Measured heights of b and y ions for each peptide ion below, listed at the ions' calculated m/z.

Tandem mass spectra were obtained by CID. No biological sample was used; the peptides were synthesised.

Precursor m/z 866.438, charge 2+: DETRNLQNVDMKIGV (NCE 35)
<mz>288.192</mz><i>1</i> = y3+, <mz>346.124</mz><i>1</i> = b3+, <mz>381.215</mz><i>1</i> = y7++,
<mz>416.287</mz><i>5</i> = y4+, <mz>429.209</mz><i>1</i> = b7++, <mz>438.236</mz><i>1</i> = y8++,
<mz>486.231</mz><i>1</i> = b8++, <mz>502.226</mz><i>2</i> = b4+, <mz>502.266</mz><i>2</i> = y9++,
<mz>535.765</mz><i>2</i> = b9++, <mz>547.327</mz><i>22</i> = y5+, <mz>593.278</mz><i>5</i> = b10++,
<mz>616.269</mz><i>2</i> = b5+, <mz>658.799</mz><i>3</i> = b11++, <mz>662.354</mz><i>7</i> = y6+,
<mz>693.880</mz><i>1</i> = y12++, <mz>722.846</mz><i>3</i> = b12++, <mz>729.353</mz><i>8</i> = b6+,
<mz>744.404</mz><i>19</i> = y13++, <mz>761.423</mz><i>3</i> = y7+, <mz>779.388</mz><i>100</i> = b13++,
<mz>807.899</mz><i>19</i> = b14++, <mz>808.925</mz><i>22</i> = y14++, <mz>857.411</mz><i>20</i> = b7+,
<mz>875.466</mz><i>1</i> = y8+, <mz>971.454</mz><i>7</i> = b8+, <mz>1003.524</mz><i>1</i> = y9+,
<mz>1070.522</mz><i>27</i> = b9+, <mz>1116.608</mz><i>1</i> = y10+, <mz>1185.549</mz><i>50</i> = b10+,
<mz>1230.651</mz><i>1</i> = y11+, <mz>1316.590</mz><i>27</i> = b11+, <mz>1386.752</mz><i>1</i> = y12+,
<mz>1444.685</mz><i>6</i> = b12+, <mz>1487.800</mz><i>1</i> = y13+

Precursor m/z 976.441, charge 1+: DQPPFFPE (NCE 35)
<mz>341.146</mz><i>1</i> = b3+, <mz>392.182</mz><i>1</i> = y3+, <mz>438.198</mz><i>1</i> = b4+,
<mz>539.250</mz><i>1</i> = y4+, <mz>585.267</mz><i>3</i> = b5+, <mz>636.303</mz><i>1</i> = y5+,
<mz>732.335</mz><i>71</i> = b6+, <mz>733.356</mz><i>100</i> = y6+, <mz>829.388</mz><i>2</i> = b7+,
<mz>861.414</mz><i>1</i> = y7+

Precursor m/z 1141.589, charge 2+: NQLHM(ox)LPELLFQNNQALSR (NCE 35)
<mz>356.193</mz><i>2</i> = b3+, <mz>375.235</mz><i>1</i> = y3+, <mz>446.272</mz><i>2</i> = y4+,
<mz>493.252</mz><i>7</i> = b4+, <mz>539.275</mz><i>1</i> = y9++, <mz>574.331</mz><i>2</i> = y5+,
<mz>603.321</mz><i>1</i> = b10++, <mz>640.287</mz><i>11</i> = b5+, <mz>652.359</mz><i>1</i> = y11++,
<mz>688.374</mz><i>5</i> = y6+, <mz>716.881</mz><i>1</i> = y12++, <mz>753.371</mz><i>25</i> = b6+,
<mz>797.906</mz><i>1</i> = b13++, <mz>802.417</mz><i>10</i> = y7+, <mz>821.949</mz><i>1</i> = y14++,
<mz>850.424</mz><i>2</i> = b7+, <mz>895.467</mz><i>1</i> = y15++, <mz>918.957</mz><i>1</i> = b15++,
<mz>930.475</mz><i>10</i> = y8+, <mz>963.996</mz><i>23</i> = y16++, <mz>979.467</mz><i>6</i> = b8+,
<mz>1020.538</mz><i>13</i> = y17++, <mz>1054.533</mz><i>1</i> = b18++, <mz>1077.544</mz><i>40</i> = y9+,
<mz>1084.568</mz><i>4</i> = y18++, <mz>1092.551</mz><i>15</i> = b9+, <mz>1190.628</mz><i>15</i> = y10+,
<mz>1205.635</mz><i>8</i> = b10+, <mz>1303.712</mz><i>13</i> = y11+, <mz>1352.703</mz><i>6</i> = b11+,
<mz>1432.754</mz><i>2</i> = y12+, <mz>1480.762</mz><i>3</i> = b12+, <mz>1529.807</mz><i>100</i> = y13+,
<mz>1594.805</mz><i>1</i> = b13+, <mz>1642.891</mz><i>24</i> = y14+, <mz>1708.848</mz><i>2</i> = b14+,
<mz>1789.927</mz><i>12</i> = y15+, <mz>1836.906</mz><i>1</i> = b15+, <mz>1907.943</mz><i>1</i> = b16+,
<mz>1926.985</mz><i>3</i> = y16+

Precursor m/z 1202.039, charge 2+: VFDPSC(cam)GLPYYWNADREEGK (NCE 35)
<mz>362.171</mz><i>1</i> = b3+, <mz>459.224</mz><i>1</i> = b4+, <mz>462.219</mz><i>1</i> = y4+,
<mz>546.256</mz><i>1</i> = b5+, <mz>618.321</mz><i>26</i> = y5+, <mz>634.289</mz><i>1</i> = y10++,
<mz>706.286</mz><i>2</i> = b6+, <mz>733.348</mz><i>5</i> = y6+, <mz>763.308</mz><i>3</i> = b7+,
<mz>764.347</mz><i>6</i> = y12++, <mz>804.385</mz><i>6</i> = y7+, <mz>820.889</mz><i>1</i> = y13++,
<mz>849.400</mz><i>3</i> = y14++, <mz>876.392</mz><i>25</i> = b8+, <mz>918.428</mz><i>16</i> = y8+,
<mz>971.433</mz><i>1</i> = b16++, <mz>973.445</mz><i>7</i> = b9+, <mz>1104.507</mz><i>22</i> = y9+,
<mz>1128.986</mz><i>1</i> = b19++, <mz>1136.508</mz><i>6</i> = b10+, <mz>1267.570</mz><i>16</i> = y10+,
<mz>1299.571</mz><i>7</i> = b11+, <mz>1430.634</mz><i>4</i> = y11+, <mz>1485.651</mz><i>5</i> = b12+,
<mz>1527.686</mz><i>100</i> = y12+, <mz>1599.694</mz><i>1</i> = b13+, <mz>1640.770</mz><i>5</i> = y13+,
<mz>1670.731</mz><i>1</i> = b14+, <mz>1697.792</mz><i>9</i> = y14+, <mz>1785.758</mz><i>4</i> = b15+,
<mz>1857.823</mz><i>2</i> = y15+, <mz>1941.859</mz><i>1</i> = b16+, <mz>1944.854</mz><i>1</i> = y16+

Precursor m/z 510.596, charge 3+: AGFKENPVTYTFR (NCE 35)
<mz>175.119</mz><i>1</i> = y1+, <mz>212.121</mz><i>1</i> = y3++, <mz>267.140</mz><i>1</i> = b5++,
<mz>276.134</mz><i>1</i> = b3+, <mz>293.653</mz><i>1</i> = y4++, <mz>322.187</mz><i>3</i> = y2+,
<mz>324.161</mz><i>1</i> = b6++, <mz>344.177</mz><i>9</i> = y5++, <mz>372.687</mz><i>24</i> = b7++,
<mz>393.711</mz><i>1</i> = y6++, <mz>404.229</mz><i>1</i> = b4+, <mz>422.222</mz><i>97</i> = b8++,
<mz>423.235</mz><i>13</i> = y3+, <mz>442.237</mz><i>1</i> = y7++, <mz>472.745</mz><i>19</i> = b9++,
<mz>499.259</mz><i>13</i> = y8++, <mz>533.272</mz><i>1</i> = b5+, <mz>554.277</mz><i>2</i> = b10++,
<mz>563.780</mz><i>1</i> = y9++, <mz>586.298</mz><i>18</i> = y4+, <mz>604.801</mz><i>4</i> = b11++,
<mz>627.828</mz><i>1</i> = y10++, <mz>647.315</mz><i>14</i> = b6+, <mz>678.335</mz><i>1</i> = b12++,
<mz>687.346</mz><i>100</i> = y5+, <mz>701.362</mz><i>2</i> = y11++, <mz>729.872</mz><i>1</i> = y12++,
<mz>744.367</mz><i>1</i> = b7+, <mz>786.414</mz><i>1</i> = y6+, <mz>843.436</mz><i>5</i> = b8+,
<mz>883.467</mz><i>1</i> = y7+, <mz>944.484</mz><i>1</i> = b9+, <mz>1107.547</mz><i>1</i> = b10+